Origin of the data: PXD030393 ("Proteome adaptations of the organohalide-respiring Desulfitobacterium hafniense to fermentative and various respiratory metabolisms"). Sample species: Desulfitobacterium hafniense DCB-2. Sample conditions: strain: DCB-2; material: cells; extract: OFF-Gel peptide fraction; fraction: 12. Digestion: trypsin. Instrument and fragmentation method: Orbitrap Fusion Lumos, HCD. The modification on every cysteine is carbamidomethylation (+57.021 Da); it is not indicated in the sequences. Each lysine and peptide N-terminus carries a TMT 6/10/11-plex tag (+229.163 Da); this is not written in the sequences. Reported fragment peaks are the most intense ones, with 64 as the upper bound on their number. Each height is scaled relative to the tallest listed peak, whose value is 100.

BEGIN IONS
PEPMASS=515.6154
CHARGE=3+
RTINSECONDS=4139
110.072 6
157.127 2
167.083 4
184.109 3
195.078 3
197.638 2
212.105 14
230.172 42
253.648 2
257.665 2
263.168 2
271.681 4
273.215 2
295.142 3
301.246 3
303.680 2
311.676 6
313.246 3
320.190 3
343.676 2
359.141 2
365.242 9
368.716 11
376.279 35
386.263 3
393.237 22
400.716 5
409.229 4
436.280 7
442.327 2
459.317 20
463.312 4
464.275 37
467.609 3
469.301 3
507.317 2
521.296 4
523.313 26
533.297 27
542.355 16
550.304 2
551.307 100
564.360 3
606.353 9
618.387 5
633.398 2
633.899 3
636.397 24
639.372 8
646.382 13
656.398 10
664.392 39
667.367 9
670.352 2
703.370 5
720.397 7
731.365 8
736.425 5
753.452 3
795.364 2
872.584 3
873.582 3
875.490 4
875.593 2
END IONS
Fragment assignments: 376.279 (y1), 523.313 (y2), 670.352 (y3), 393.237 (b1), 464.275 (b2), 551.307 (b3), 664.392 (b4), 875.490 (b6), 459.317 (y2-CH4SO), 253.648 (y2-NH3^2+), 606.353 (y3-CH4SO), 720.397 (y4-CH4SO), 533.297 (b3-H2O), 646.382 (b4-H2O), 365.242 (a1), 436.280 (a2), 636.397 (a4), 184.109 (int. PN-CO), 212.105 (int. PN), 359.141 (int. PNM[Oxidation]), 230.172 (intact tag)
Candidate sequences:
#1 YASLPNM[Oxidation]M[Oxidation]K [99%]
Modified residues: oxidation on M7 and oxidation on M8; Formula: C62[13C]8H115N13[15N]2O19S2; Monoisotopic mass: 1543.8144 Da; Precursor mass error: +6.4 ppm; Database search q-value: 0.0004; Protein: Electron transfer flavoprotein small subunit (Dhaf_2776, B8FX81); Residues: 190-198; Neutral mass: 1543.824 Da; Order not fixed by the main ion series: P5-N6